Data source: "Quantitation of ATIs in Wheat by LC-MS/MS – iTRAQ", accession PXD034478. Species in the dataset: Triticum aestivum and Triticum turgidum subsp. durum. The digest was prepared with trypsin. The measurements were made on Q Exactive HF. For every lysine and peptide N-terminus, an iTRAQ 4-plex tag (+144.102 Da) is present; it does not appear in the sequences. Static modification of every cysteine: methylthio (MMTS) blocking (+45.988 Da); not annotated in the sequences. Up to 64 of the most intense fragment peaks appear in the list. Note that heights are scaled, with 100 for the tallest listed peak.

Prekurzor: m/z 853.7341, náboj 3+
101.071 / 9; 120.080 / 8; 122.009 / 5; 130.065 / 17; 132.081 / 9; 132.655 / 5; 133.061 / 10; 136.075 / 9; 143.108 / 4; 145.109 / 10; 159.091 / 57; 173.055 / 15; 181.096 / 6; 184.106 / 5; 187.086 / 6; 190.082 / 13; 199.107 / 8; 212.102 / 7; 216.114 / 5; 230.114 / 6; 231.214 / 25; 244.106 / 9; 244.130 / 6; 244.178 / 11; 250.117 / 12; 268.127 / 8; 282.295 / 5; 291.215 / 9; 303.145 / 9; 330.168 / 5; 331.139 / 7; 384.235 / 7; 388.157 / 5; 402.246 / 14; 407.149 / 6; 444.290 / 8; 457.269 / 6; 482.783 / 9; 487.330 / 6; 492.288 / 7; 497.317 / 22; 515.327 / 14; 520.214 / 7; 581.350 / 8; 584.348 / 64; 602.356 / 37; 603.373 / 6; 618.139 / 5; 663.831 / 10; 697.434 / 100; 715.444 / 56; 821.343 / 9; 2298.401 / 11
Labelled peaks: y1 +N 133.061, y2 +G 190.082, y5 +SGW 520.214, b1 +V 244.178, b3 +AS 402.246, b4 +I 515.327, b5 +S 602.356, b6 +L 715.444, y2-NH3 173.055, b3-H2O 384.235, b4-H2O 497.317, b5-H2O 584.348, b6-H2O 697.434, int. PT-H2O 181.096, int. PT 199.107, int. TQ-H2O 212.102, int. GW-CO 216.114, int. TQ 230.114, int. GW 244.106, int. SGW 331.139, int. SGWG 388.157, immonium Q 101.071, immonium W 159.091, intact tag 145.109
Call: VASISLPTSCASAGTQCLISGWGN, probability 90%
Modifications: only the fixed ones
Theoretical neutral mass: 2558.1759 Da
Error: +1.8 ppm
Bond coverage: 8 of 23
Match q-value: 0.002
From protein: Serine protease 1 (PRSS1, P00760)
Position in protein: 123-146
Species: Bos taurus
Neutral mass: 2558.180 Da
Specificity: one end was not made by the enzyme
Order not shown by the fragments: A2-S3, P7-I19, S20-W22